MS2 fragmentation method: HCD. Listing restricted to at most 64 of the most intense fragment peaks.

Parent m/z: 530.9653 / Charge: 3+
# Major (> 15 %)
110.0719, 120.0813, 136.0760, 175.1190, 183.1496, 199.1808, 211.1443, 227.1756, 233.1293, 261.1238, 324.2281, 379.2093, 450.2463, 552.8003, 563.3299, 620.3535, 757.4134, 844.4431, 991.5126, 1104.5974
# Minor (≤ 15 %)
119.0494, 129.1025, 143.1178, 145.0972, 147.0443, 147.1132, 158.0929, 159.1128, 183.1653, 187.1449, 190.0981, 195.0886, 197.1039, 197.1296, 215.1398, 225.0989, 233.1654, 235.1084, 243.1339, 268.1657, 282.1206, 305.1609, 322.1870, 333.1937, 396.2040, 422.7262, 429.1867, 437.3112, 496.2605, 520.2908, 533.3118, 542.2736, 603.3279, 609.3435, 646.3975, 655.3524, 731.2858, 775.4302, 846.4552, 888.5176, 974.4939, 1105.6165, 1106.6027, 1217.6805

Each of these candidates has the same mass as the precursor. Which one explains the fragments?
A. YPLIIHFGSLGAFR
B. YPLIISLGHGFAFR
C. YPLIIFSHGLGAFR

It's C: YPLIIFSHGLGAFR.

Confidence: very strong
Explained peaks:
- H immonium, 110.0719
- F immonium, 120.0813
- Y immonium, 136.0760
- y1-NH3+, 158.0929
- y1+, 175.1190
- internal-PL-CO, 183.1496
- internal-HG, 195.0886
- internal-SH-CO, 197.1039
- internal-LI-CO, 199.1808
- internal-PL, 211.1443
- internal-SH, 225.0989
- internal-LI, 227.1756
- a2+, 233.1293
- internal-FS, 235.1084
- b2+, 261.1238
- internal-SHG, 282.1206
- y2-NH3+, 305.1609
- y2+, 322.1870
- internal-PLI, 324.2281
- y7++, 379.2093
- y8++, 422.7262
- internal-FSHG, 429.1867
- internal-PLII, 437.3112
- y4+, 450.2463
- y9++, 496.2605
- y10++, 552.8003
- y5+, 563.3299
- y6-NH3+, 603.3279
- y11++, 609.3435
- y6+, 620.3535
- y7+, 757.4134
- y8+, 844.4431
- y9-NH3+, 974.4939
- y9+, 991.5126
- y10+, 1104.5974
- y11+, 1217.6805